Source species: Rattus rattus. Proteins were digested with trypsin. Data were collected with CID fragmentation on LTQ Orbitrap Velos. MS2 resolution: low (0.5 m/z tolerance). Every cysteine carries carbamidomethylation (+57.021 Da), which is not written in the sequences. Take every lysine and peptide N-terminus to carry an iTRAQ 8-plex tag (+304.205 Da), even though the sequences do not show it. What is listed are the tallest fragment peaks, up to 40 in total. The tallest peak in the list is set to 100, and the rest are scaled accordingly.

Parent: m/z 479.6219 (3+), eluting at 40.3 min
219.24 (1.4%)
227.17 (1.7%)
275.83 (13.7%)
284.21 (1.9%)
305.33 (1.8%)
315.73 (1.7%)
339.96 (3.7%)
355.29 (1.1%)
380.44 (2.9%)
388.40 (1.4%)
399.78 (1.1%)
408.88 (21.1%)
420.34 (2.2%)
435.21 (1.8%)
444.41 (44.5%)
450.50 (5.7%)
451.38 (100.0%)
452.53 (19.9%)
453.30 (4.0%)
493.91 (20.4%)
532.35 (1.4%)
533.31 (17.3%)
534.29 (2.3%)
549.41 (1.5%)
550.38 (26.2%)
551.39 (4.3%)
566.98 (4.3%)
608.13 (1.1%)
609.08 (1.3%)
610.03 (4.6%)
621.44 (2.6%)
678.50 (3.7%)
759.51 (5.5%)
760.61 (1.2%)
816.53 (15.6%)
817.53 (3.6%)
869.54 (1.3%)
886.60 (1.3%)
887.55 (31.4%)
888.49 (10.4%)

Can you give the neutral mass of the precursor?
Using (m/z − 1.00728) × 3, the mass is 1435.844 Da.

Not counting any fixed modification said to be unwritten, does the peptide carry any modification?
No, none to report.

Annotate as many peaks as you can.
y2^2 (275.83) | y4^2 (339.96) | b4^2 (380.44) | b5^2 (408.88) | b1 (420.34) | b6^2 (444.41) | y1 (451.38) | y1 iso1 (452.53) | b7^2 (493.91) | b2 (533.31) | b2 iso1 (534.29) | y2 (550.38) | y2 iso1 (551.39) | y3 (621.44) | y4 (678.50) | b4 (759.51) | b4 iso1 (760.61) | b5 (816.53) | b5 iso1 (817.53) | b6 (887.55) | b6 iso1 (888.49)

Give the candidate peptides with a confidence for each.
DLPEGAVK (very high, 99%)

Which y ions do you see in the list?
y1, y2, y3 and y4.

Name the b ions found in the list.
b1, b2, b4, b5, b6 and b7.

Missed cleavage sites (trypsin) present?
No.

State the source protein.
Stalled ribosome sensor GCN1 (Gcn1, F1LRI5, Rattus norvegicus), residues 41 to 48.